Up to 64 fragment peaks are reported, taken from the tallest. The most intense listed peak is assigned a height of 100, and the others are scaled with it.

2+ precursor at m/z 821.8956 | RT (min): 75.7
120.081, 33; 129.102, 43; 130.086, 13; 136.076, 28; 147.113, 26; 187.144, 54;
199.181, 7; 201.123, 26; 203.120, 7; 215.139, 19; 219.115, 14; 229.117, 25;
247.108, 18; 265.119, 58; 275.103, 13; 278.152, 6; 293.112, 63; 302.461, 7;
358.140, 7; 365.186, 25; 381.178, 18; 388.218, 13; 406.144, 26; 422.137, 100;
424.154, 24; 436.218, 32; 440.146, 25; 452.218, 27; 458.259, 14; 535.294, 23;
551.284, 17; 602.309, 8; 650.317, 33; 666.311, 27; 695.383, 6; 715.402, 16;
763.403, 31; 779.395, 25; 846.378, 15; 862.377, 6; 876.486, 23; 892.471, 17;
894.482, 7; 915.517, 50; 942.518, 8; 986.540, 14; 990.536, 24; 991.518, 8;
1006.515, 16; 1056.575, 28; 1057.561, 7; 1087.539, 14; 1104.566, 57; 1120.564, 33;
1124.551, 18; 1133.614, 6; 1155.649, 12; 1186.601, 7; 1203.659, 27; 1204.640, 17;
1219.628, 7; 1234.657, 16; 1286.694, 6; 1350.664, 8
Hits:
1) EYM(ox)VNNLIDVASMK: 99%
Modified residues: oxidation on M3 | Molecular formula: C70H115N17O24S2 | Error: +1.5 ppm | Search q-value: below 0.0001 | Taxon: Nasonia vitripennis | Precursor neutral mass: 1641.777 Da | Order taken from the database: E1-Y2
Matched peaks:
120.081, 33 ?; 129.102, 43 y1-H2O; 130.086, 13 y1-NH3; 136.076, 28 Imm-Y; 147.113, 26 y1; 187.144, 54 ?;
199.181, 7 ?; 201.123, 26 int. ID-CO; 203.120, 7 ?; 215.139, 19 ?; 219.115, 14 ?; 229.117, 25 int. ID;
247.108, 18 ?; 265.119, 58 a2; 275.103, 13 b2-H2O; 278.152, 6 y2; 293.112, 63 b2; 302.461, 7 ?;
358.140, 7 ?; 365.186, 25 y3; 381.178, 18 ?; 388.218, 13 ?; 406.144, 26 ?; 422.137, 100 b3-H2O;
424.154, 24 ?; 436.218, 32 y4; 440.146, 25 b3; 452.218, 27 ?; 458.259, 14 ?; 535.294, 23 y5;
551.284, 17 ?; 602.309, 8 ?; 650.317, 33 y6; 666.311, 27 ?; 695.383, 6 ?; 715.402, 16 ?;
763.403, 31 y7; 779.395, 25 ?; 846.378, 15 ?; 862.377, 6 b7-H2O; 876.486, 23 y8; 892.471, 17 ?;
894.482, 7 ?; 915.517, 50 ?; 942.518, 8 ?; 986.540, 14 ?; 990.536, 24 y9; 991.518, 8 ?;
1006.515, 16 ?; 1056.575, 28 ?; 1057.561, 7 ?; 1087.539, 14 y10-NH3; 1104.566, 57 y10; 1120.564, 33 ?;
1124.551, 18 ?; 1133.614, 6 ?; 1155.649, 12 ?; 1186.601, 7 y11-NH3; 1203.659, 27 y11; 1204.640, 17 ?;
1219.628, 7 ?; 1234.657, 16 ?; 1286.694, 6 ?; 1350.664, 8 y12

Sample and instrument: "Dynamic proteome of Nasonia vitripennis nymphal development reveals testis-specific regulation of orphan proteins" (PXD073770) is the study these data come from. Sample origin: Nasonia vitripennis. Cleaved with trypsin. Tandem mass spectra were obtained on Q Exactive HF.